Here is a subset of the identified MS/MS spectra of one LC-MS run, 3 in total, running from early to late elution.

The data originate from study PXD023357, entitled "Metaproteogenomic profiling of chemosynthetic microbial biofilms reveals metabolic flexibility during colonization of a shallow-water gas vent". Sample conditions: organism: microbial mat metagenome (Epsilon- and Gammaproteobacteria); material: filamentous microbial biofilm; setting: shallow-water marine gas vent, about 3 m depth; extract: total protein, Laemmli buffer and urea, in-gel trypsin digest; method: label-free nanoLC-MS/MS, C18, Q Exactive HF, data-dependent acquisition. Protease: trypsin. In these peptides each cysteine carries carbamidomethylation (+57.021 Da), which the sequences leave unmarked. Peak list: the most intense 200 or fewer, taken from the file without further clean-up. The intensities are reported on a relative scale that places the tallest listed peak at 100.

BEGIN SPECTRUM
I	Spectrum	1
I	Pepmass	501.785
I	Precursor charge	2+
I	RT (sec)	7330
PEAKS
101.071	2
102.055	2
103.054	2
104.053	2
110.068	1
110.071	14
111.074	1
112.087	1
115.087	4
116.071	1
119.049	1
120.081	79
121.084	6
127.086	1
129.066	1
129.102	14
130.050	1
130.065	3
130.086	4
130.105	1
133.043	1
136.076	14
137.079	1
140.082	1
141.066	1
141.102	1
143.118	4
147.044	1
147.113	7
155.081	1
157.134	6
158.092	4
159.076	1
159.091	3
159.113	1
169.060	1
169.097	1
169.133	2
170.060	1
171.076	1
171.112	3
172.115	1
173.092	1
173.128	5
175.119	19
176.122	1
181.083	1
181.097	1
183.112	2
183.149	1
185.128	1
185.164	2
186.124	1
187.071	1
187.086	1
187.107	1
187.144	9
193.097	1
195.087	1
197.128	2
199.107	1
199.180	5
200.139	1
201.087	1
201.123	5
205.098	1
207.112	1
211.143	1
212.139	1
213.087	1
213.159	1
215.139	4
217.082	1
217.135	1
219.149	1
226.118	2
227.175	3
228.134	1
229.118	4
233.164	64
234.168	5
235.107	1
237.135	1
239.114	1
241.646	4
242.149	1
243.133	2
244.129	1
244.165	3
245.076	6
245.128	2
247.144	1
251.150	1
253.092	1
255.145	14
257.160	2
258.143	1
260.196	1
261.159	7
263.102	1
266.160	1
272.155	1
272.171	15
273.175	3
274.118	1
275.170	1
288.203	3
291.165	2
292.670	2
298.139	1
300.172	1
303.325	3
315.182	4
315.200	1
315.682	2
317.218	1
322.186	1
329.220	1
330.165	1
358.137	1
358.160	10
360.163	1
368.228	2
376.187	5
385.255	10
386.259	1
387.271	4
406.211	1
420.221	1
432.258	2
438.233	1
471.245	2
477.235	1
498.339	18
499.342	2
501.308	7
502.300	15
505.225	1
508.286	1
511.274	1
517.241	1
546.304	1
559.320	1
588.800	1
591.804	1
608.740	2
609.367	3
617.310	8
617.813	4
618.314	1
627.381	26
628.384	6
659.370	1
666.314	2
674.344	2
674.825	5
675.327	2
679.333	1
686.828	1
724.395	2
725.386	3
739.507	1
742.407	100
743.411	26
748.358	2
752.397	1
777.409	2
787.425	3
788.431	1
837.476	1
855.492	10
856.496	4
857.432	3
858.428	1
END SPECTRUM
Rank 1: FIDELLPR (very likely, 90%)
Mods: none
Marked peaks:
- 742.407: y6+
- 120.081: imm. F
- 233.164: a2+
- 743.411: y6+ isotope
- 627.381: y5+
- 175.119: y1+
- 498.339: y4+
- 272.171: y2+
- 255.145: y2-NH3+
- 855.492: y7+
- 358.160: internal-IDE
- 385.255: y3+
- 261.159: b2+
- 628.384: y5+ isotope
- 245.076: internal-DE
- 121.084: imm. F isotope
- 234.168: a2+ isotope
- 376.187: b3+
- 201.123: internal-ID-CO
- 199.180: internal-LL-CO
- 215.139: internal-EL-CO
- 229.118: internal-ID
- 158.092: y1-NH3+
- 856.496: y7+ isotope
- 227.175: internal-LL
- 609.367: y5-H2O+
- 725.386: y6-NH3+
- 273.175: y2+ isotope
- 102.055: imm. E
- 471.245: internal-IDEL
- 724.395: y6-H2O+
- 243.133: internal-EL
- 499.342: y4+ isotope
- 368.228: y3-NH3+
- 211.143: internal-LP
- 505.225: b4+
- 112.087: imm. R-NH3
- 183.149: internal-LP-CO
- 386.259: y3+ isotope
- 837.476: y7-H2O+
- 217.082: internal-DE-CO
- 477.235: a4+
- 176.122: y1+ isotope

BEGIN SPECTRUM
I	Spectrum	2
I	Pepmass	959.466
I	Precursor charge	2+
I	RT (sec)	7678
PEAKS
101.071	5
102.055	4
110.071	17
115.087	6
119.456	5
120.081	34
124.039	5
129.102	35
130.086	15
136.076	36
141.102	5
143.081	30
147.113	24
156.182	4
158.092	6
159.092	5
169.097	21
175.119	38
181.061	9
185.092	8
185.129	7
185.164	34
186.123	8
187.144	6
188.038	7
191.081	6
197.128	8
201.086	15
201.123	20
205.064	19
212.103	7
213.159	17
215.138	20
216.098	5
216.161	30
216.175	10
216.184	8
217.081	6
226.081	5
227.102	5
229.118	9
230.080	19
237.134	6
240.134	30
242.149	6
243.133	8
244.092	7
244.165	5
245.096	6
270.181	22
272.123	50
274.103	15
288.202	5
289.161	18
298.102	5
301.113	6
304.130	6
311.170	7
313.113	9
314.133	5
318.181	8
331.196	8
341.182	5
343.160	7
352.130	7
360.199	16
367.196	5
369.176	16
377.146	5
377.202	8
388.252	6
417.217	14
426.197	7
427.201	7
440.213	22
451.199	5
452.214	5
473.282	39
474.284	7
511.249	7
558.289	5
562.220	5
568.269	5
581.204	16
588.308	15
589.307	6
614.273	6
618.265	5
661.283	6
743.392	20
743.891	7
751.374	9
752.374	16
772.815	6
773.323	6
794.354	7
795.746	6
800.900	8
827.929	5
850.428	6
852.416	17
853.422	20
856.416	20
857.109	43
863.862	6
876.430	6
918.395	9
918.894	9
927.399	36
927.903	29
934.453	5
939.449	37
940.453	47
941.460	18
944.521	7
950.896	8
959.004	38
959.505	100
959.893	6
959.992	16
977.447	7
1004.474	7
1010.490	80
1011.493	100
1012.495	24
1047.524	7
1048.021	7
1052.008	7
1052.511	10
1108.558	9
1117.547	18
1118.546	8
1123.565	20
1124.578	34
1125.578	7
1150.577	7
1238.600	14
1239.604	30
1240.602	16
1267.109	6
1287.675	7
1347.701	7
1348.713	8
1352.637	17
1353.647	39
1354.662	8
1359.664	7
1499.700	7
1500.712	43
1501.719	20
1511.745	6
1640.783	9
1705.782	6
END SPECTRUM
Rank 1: IVGM[Oxidation]FDDIASTYDLANR via the M+1 peak (very likely, 90%)
Mods: oxidation on M4
Marked peaks:
- 1011.493: y9+ isotope
- 1010.490: y9+
- 940.453: y8+ isotope
- 473.282: y4+
- 175.119: y1+
- 939.449: y8+
- 136.076: imm. Y
- 185.164: a2+
- 1124.578: y10+ isotope
- 120.081: imm. F
- 1239.604: y11+ isotope
- 1012.495: y9+ 2nd isotope
- 270.181: b3+
- 853.422: y7+ isotope
- 1123.565: y10+
- 941.460: y8+ 2nd isotope
- 289.161: y2+
- 213.159: b2+
- 852.416: y7+
- 1240.602: y11+ 2nd isotope
- 752.374: y6+ isotope
- 360.199: y3+
- 588.308: y5+
- 1238.600: y11+
- 417.217: b4+
- 751.374: y6+
- 1125.578: y10+ 2nd isotope
- 474.284: y4+ isotope
- 352.130: internal-GM[Oxidation]F
- 589.307: y5+ isotope
- 304.130: internal-VGM[Oxidation]
- 158.092: y1-NH3+
- 451.199: internal-VGM[Oxidation]F

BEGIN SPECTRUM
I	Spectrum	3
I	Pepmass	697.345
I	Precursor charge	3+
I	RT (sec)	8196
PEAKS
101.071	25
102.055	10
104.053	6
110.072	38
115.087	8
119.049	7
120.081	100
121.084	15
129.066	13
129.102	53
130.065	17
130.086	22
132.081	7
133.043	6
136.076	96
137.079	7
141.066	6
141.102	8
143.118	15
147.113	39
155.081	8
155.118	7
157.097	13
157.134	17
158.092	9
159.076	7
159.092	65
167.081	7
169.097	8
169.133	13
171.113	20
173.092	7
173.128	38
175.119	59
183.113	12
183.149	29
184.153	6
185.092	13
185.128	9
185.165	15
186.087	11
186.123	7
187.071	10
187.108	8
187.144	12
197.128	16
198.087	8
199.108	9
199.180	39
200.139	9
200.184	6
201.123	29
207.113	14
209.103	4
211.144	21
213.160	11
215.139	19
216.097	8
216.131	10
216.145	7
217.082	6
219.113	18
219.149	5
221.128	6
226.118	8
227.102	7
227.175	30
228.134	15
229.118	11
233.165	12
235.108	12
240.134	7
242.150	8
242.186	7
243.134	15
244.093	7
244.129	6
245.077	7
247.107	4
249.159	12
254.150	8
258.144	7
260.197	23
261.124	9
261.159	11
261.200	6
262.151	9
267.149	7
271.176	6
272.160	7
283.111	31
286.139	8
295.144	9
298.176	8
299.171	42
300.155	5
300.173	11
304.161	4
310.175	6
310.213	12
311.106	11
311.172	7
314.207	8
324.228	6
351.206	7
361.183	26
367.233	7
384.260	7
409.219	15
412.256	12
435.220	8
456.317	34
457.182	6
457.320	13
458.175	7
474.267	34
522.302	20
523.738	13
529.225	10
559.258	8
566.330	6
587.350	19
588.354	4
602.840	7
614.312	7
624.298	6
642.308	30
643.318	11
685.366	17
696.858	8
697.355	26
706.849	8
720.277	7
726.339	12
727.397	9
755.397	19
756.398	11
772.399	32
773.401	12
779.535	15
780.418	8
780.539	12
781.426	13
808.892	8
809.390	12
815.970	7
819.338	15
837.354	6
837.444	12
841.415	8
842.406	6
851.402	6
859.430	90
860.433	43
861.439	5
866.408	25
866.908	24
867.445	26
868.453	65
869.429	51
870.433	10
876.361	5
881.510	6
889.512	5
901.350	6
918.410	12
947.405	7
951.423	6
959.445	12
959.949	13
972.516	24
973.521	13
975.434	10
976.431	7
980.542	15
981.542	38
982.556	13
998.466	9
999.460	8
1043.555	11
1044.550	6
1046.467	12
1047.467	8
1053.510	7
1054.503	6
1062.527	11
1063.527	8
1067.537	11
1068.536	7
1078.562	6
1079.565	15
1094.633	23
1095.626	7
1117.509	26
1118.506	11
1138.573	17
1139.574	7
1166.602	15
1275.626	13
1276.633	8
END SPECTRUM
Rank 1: GM[Oxidation]SYHGAVVGATIGSYLFSR via the M+1 peak (very likely, 90%); alternatively GMSYH[Oxidation]GAVVGATIGSYLFSR via the M+1 peak (long shot, 10%)
The fragments leave the site open.
Mods: oxidation on M2
Marked peaks (best match):
- 120.081: imm. F
- 136.076: imm. Y
- 175.119: y1+
- 110.072: imm. H
- 772.399: y6+
- 522.302: y4+
- 685.366: y5+
- 819.338: b8+
- 409.219: y3+
- 121.084: imm. F isotope
- 228.134: internal-GAV
- 523.738: b11++
- 773.401: y6+ isotope
- 1046.467: b11+
- 918.410: b9+
- 1043.555: y9+
- 975.434: b10+
- 262.151: y2+
- 158.092: y1-NH3+
- 1047.467: b11+ isotope
- 254.150: internal-TIG-H2O
- 137.079: imm. Y isotope
- 258.144: internal-IGS
- 976.431: b10+ isotope
- 272.160: internal-TIG
- 240.134: internal-IGS-H2O
- 720.277: b7+
- 104.053: imm. M
- 141.066: b2-CH4SO+
- 1044.550: y9+ isotope